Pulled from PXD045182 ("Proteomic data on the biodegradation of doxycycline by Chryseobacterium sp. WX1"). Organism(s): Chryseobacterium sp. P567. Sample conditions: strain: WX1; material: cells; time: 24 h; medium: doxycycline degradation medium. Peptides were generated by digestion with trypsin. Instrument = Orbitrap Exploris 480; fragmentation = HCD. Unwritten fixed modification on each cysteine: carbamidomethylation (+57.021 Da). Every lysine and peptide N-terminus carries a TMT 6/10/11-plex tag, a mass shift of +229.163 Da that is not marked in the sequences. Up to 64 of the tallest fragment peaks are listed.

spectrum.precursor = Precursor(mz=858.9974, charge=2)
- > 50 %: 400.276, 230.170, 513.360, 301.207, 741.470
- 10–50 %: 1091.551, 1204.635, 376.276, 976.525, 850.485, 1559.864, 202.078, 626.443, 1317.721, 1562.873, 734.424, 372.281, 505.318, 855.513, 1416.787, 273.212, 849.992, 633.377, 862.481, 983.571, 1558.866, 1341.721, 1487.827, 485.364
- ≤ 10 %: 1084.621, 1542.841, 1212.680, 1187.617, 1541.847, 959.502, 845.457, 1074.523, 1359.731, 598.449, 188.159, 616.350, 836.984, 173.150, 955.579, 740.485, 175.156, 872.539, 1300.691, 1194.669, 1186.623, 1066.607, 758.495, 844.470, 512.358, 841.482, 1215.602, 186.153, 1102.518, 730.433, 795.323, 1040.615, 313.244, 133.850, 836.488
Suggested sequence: AVIIN(deam)NQTQEK
Posterior probability: 0.98
Modified residues: deamidation on N5; Theoretical neutral mass: 1715.9823 Da; Precursor mass error: -1.2 ppm; Explained intensity: 82%; Bonds covered: 10 of 10; Precursor neutral mass: 1715.980 Da; Order taken from the database: none
Explained peaks: y1 = 376.28 | y2 = 505.32 | y3 = 633.38 | y4 = 734.42 | y5 = 862.48 | y6 = 976.53 | y7 = 1091.55 | y8 = 1204.64 | y9 = 1317.72 | y10 = 1416.79 | b1 = 301.21 | b2 = 400.28 | b3 = 513.36 | b4 = 626.44 | b5 = 741.47 | b6 = 855.51 | b7 = 983.57 | b8 = 1084.62 | b9 = 1212.68 | b10 = 1341.72 | y3-NH3 = 616.35 | y5-H2O = 844.47 | y5-NH3 = 845.46 | y6-NH3 = 959.50 | y7-NH3 = 1074.52 | y8-H2O = 1186.62 | y8-NH3 = 1187.62 | y9-NH3 = 1300.69 | b8-H2O = 1066.61 | b9-H2O = 1194.67 | a1 = 273.21 | a2 = 372.28 | a3 = 485.36 | a4 = 598.45 | a7 = 955.58 | p-H2O²⁺ = 849.99 | p-NH3²⁺ = 850.49 | intact tag = 230.17